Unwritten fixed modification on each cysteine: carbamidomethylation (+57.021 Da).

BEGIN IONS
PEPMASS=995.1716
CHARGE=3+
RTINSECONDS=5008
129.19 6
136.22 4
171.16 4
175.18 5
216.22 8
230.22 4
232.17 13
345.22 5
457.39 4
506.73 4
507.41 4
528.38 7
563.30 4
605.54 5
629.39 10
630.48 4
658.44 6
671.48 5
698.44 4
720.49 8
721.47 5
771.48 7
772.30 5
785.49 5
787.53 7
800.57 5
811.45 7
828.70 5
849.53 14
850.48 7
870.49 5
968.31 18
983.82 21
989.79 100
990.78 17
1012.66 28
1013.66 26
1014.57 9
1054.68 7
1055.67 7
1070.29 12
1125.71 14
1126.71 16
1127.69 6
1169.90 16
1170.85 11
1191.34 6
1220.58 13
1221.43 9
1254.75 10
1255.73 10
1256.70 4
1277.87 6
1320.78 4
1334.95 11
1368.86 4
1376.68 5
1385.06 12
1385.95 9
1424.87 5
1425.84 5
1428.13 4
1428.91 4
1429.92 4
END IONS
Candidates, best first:
- QSTNNTSLLITKEEGLELYEDM(+15.99)ILGR [very high, 99%]
Mods: oxidation on M22
Molecular formula: C127H211N33O47S
Calculated mass: 2982.4856 Da
Matched intensity: 34%
Bond coverage: 13 of 25
Neutral mass: 2982.493 Da
Residues whose order the peaks leave open: Q1-S2, T3-N5, S7-E14, G15-L16, M22-I23
Annotated peaks: 136.22 [immonium Y], 175.18 [y1], 216.22 [b2], 232.17 [y2], 345.22 [y3], 528.38 [b5-NH3], 605.54 [y5], 629.39 [b6-NH3], 630.48 [b6-NH3 isotope], 720.49 [y6], 721.47 [y6 isotope], 771.48 [b14-H2O²⁺], 849.53 [y7], 850.48 [y7 isotope], 1012.66 [y8], 1054.68 [b10-H2O], 1125.71 [y9], 1169.90 [y20²⁺], 1220.58 [y21²⁺], 1254.75 [y10], 1385.06 [y24²⁺], 1424.87 [y12], 1425.84 [y12 isotope]

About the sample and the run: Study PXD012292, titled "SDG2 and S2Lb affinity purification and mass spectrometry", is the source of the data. The sample was sourced from Arabidopsis thaliana. The sample: material: seedlings; time: 10 days old. Digested with trypsin. For these measurements the instrument was Orbitrap Fusion. Fragment tolerance: 0.5 m/z.